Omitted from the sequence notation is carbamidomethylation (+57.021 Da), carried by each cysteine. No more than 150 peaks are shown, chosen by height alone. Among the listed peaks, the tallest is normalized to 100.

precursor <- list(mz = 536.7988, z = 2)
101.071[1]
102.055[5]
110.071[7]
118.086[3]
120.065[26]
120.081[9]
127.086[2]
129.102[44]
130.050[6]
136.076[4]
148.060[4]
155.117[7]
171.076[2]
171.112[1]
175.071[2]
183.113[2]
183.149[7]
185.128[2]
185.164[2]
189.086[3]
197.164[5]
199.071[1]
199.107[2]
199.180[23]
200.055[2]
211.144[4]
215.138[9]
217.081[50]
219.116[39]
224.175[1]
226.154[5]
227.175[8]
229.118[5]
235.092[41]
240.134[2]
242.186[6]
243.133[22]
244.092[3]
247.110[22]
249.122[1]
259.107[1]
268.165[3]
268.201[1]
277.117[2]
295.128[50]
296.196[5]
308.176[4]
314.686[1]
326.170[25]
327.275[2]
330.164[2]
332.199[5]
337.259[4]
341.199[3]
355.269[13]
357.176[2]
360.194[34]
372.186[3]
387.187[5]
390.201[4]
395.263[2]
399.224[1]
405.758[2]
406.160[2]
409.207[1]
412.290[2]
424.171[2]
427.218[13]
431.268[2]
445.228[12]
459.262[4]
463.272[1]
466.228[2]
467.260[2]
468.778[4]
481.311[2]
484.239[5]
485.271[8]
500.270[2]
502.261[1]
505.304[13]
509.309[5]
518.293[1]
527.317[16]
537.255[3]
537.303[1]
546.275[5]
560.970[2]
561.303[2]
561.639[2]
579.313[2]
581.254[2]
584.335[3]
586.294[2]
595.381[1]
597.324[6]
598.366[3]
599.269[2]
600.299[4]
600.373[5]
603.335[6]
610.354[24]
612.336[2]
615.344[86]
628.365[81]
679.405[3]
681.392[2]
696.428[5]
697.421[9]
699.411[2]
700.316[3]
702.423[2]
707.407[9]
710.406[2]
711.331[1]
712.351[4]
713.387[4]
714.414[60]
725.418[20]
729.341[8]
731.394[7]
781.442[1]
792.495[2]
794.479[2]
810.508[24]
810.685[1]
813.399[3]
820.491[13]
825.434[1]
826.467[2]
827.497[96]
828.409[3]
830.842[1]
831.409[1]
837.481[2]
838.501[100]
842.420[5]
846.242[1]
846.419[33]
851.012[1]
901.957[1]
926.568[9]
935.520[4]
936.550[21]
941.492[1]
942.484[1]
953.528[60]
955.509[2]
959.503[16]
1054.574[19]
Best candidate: KLIGDTPIDT
Confidence in the match: 0.99
Lower-ranked matches: -
Modified residues: none
Molecular formula: C47H81N11O17
Calculated monoisotopic mass: 1071.5812 Da
Precursor mass error: +1.7 ppm
Intensity explained: 40%
Bond coverage: 8 of 9
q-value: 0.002
Precursor neutral mass: 1071.583 Da
Identified fragments: b(8) at 838.501, b(6) at 628.365, b(9) at 953.528, y(2)-H2O at 217.081, y(2) at 235.092, y(1) at 120.065, internal PID at 326.170, a(8) at 810.508, b(6)-H2O at 610.354, b(7) at 725.418, b(5) at 527.317, b(3) at 355.269, b(8)-H2O at 820.491, y(4)-H2O at 427.218, y(4) at 445.228, a(7) at 697.421, b(7)-H2O at 707.407, b(2) at 242.186, internal IGDT at 387.187, y(1)-H2O at 102.055, a(6) at 600.373, b(5)-H2O at 509.309, y(5) at 546.275, b(3)-H2O at 337.259, b(9)-H2O at 935.520, y(8)-H2O at 813.399, y(7)-H2O at 700.316, y(3)-H2O at 330.164, b(4) at 412.290, b(4)-NH3 at 395.263, a(3) at 327.275, b(2)-H2O at 224.175, b(6)(2+) at 314.686, y(8) at 831.409, internal LIGD at 399.224

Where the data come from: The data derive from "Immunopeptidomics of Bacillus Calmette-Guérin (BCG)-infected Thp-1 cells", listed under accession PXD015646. The sample: organism: Homo sapiens infected with Mycobacterium bovis BCG; strain: THP-1; material: macrophage-like cells (PMA-differentiated); treatment: infection with BCG-GFP; extract: HLA class I-bound peptides (W6/32 immunoprecipitation); fraction: pooled even HPLC fractions. No enzymatic digestion preceded the measurement of these peptides. Spectra were acquired on Orbitrap Fusion Lumos.